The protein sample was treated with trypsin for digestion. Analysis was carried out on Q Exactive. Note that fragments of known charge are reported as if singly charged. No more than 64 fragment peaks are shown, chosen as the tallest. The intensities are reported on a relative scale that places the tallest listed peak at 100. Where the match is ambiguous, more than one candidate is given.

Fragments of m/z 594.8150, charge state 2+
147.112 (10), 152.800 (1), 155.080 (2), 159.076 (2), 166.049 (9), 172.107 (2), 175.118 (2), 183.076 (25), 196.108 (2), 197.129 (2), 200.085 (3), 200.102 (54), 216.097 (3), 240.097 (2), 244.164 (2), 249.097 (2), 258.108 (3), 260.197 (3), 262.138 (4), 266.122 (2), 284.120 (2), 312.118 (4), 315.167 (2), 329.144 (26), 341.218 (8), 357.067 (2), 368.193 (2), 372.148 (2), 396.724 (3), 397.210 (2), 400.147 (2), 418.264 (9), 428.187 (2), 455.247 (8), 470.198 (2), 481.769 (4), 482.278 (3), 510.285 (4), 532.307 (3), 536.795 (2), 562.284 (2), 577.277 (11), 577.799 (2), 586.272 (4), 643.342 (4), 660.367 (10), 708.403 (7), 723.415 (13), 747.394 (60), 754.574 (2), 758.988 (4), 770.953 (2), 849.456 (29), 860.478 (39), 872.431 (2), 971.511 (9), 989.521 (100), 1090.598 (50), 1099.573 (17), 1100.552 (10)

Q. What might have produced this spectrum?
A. AQELSQNSAIK [secure]

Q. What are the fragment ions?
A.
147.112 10 y_1
152.800 1 unassigned
155.080 2 unassigned
159.076 2 int. SA
166.049 9 unassigned
172.107 2 a_2
175.118 2 unassigned
183.076 25 b_2-NH3
196.108 2 unassigned
197.129 2 unassigned
200.085 3 unassigned
200.102 54 b_2
216.097 3 int. SQ
240.097 2 int. QE-H2O
244.164 2 unassigned
249.097 2 unassigned
258.108 3 int. QE
260.197 3 y_2
262.138 4 unassigned
266.122 2 unassigned
284.120 2 unassigned
312.118 4 b_3-NH3
315.167 2 unassigned
329.144 26 b_3
341.218 8 unassigned
357.067 2 unassigned
368.193 2 unassigned
372.148 2 unassigned
396.724 3 unassigned
397.210 2 unassigned
400.147 2 unassigned
418.264 9 y_4
428.187 2 unassigned
455.247 8 unassigned
470.198 2 unassigned
481.769 4 unassigned
482.278 3 unassigned
510.285 4 unassigned
532.307 3 y_5
536.795 2 unassigned
562.284 2 unassigned
577.277 11 unassigned
577.799 2 unassigned
586.272 4 unassigned
643.342 4 y_6-NH3
660.367 10 y_6
708.403 7 unassigned
723.415 13 unassigned
747.394 60 y_7
754.574 2 unassigned
758.988 4 unassigned
770.953 2 unassigned
849.456 29 unassigned
860.478 39 y_8
872.431 2 unassigned
971.511 9 y_9-H2O
989.521 100 y_9
1090.598 50 unassigned
1099.573 17 y_10-H2O
1100.552 10 y_10-NH3